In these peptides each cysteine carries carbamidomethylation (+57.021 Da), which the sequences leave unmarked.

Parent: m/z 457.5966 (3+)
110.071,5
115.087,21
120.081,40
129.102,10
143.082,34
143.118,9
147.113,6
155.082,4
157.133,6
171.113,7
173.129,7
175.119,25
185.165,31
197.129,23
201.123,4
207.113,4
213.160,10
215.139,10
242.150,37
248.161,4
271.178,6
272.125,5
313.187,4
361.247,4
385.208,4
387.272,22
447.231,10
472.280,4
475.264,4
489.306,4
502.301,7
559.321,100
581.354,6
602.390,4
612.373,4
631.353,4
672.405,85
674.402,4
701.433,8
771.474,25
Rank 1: KAALLDQALSNAR - very likely
Modified residues: none
Explained intensity: 8%
Bond coverage: 5 of 12
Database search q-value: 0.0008
Measured neutral mass: 1369.768 Da
Order taken from the database: K1-A3, L4-D6, A8-L9, S10-A12
Labelled peaks:
110.071,5 (n/a)
115.087,21 (n/a)
120.081,40 (n/a)
129.102,10 (n/a)
143.082,34 (n/a)
143.118,9 (n/a)
147.113,6 (n/a)
155.082,4 (n/a)
157.133,6 (n/a)
171.113,7 (n/a)
173.129,7 (n/a)
175.119,25 (y1)
185.165,31 (n/a)
197.129,23 (n/a)
201.123,4 (n/a)
207.113,4 (n/a)
213.160,10 (n/a)
215.139,10 (n/a)
242.150,37 (n/a)
248.161,4 (n/a)
271.178,6 (b3)
272.125,5 (n/a)
313.187,4 (n/a)
361.247,4 (n/a)
385.208,4 (n/a)
387.272,22 (n/a)
447.231,10 (y4)
472.280,4 (n/a)
475.264,4 (n/a)
489.306,4 (n/a)
502.301,7 (n/a)
559.321,100 (n/a)
581.354,6 (n/a)
602.390,4 (n/a)
612.373,4 (b6)
631.353,4 (y6)
672.405,85 (n/a)
674.402,4 (n/a)
701.433,8 (n/a)
771.474,25 (n/a)

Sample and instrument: Species: Homo sapiens. Proteins were digested with trypsin. Note that the instrument was Q Exactive HF.